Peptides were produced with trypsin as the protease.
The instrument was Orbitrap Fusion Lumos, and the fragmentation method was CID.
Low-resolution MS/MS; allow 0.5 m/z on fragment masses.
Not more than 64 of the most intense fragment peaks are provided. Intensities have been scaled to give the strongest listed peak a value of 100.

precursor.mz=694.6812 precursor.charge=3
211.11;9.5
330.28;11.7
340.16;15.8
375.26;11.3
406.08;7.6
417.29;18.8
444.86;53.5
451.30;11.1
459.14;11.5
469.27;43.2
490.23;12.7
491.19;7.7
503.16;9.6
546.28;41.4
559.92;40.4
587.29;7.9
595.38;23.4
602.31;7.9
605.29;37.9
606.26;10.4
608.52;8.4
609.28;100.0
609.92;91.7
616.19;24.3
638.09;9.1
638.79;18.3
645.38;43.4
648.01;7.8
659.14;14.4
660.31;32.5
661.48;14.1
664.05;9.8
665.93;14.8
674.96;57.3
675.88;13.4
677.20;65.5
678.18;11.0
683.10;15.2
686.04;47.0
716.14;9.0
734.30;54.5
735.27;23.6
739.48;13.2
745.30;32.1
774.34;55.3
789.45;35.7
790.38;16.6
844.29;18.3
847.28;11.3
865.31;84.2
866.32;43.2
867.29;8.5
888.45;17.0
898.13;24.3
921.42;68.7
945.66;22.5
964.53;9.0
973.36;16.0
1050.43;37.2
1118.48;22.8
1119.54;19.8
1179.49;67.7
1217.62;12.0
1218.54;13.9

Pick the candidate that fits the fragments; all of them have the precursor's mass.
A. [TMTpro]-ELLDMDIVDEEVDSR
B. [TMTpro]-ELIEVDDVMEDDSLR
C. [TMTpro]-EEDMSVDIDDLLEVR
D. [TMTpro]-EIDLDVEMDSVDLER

Answer B: [TMTpro]-ELIEVDDVMEDDSLR.

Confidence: 0.99
Annotation: 375.26 = y3; 490.23 = y4; 559.92 = b7^2+; 587.29 = y5-H2O; 605.29 = y5; 606.26 = y5 isotope; 609.28 = b8^2+; 660.31 = b3; 661.48 = b3 isotope; 665.93 = b9-H2O^2+; 674.96 = b9^2+; 734.30 = y6; 735.27 = y6 isotope; 739.48 = b10^2+; 789.45 = b4; 790.38 = b4 isotope; 865.31 = y7; 866.32 = y7 isotope; 888.45 = b5; 898.13 = b13^2+; 945.66 = b14-H2O^2+; 964.53 = y8; 1118.48 = b7; 1119.54 = b7 isotope; 1217.62 = b8